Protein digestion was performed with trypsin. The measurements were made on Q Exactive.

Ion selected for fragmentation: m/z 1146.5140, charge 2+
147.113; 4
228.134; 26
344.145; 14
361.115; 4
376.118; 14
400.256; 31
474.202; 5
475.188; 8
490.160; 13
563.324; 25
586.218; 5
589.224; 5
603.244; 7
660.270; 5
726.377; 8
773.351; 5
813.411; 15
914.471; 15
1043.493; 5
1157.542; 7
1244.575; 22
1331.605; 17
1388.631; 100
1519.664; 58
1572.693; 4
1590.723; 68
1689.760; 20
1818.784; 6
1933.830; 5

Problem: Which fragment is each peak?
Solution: 147.113 = y1, 400.256 = y4, 563.324 = y5, 726.377 = y6, 813.411 = y7, 914.471 = y8, 1043.493 = y9, 1157.542 = y10, 1244.575 = y11, 1331.605 = y12, 1388.631 = y13, 1519.664 = y14, 1590.723 = y15, 1689.760 = y16, 1933.830 = y18, 228.134 = b2, 474.202 = b4, 603.244 = b5, 773.351 = b7, 1572.693 = y15-18, 586.218 = b5-17, 344.145 = int DEV, 361.115 = int NMD, 376.118 = int MDE, 475.188 = int MDEV, 490.160 = int NMDE

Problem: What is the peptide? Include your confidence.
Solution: LNMDEVAMGSSNETSYYGPVK
Estimated confidence: 99%